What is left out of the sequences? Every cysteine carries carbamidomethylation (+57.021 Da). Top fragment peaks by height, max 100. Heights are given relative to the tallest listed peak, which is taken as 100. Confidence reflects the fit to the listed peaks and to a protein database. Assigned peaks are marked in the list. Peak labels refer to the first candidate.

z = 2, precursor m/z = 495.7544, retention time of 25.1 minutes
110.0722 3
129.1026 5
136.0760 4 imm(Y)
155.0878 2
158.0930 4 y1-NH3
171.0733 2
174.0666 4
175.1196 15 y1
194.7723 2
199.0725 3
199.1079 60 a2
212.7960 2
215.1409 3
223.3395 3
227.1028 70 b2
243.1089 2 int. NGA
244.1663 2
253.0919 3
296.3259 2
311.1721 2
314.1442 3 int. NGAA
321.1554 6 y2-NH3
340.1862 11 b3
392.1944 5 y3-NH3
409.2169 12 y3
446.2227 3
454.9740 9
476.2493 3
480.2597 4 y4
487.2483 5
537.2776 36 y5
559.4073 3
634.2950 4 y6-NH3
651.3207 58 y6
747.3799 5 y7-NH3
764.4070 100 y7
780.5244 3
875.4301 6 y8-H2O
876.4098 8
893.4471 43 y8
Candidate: PELNGAAYR
Confidence: 99%
PTMs: none
Molecular formula: C43H67N13O14
Mass error: +1.2 ppm
Cleavages seen: 7 of 8
From protein: C-terminal-binding protein 1 (CTBP1, Q13363)
Residues: 372-380
Organism: Homo sapiens
Order not fixed by the main ion series: A7-Y8

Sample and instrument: Organism(s): Homo sapiens. The peptide ions were fragmented by HCD.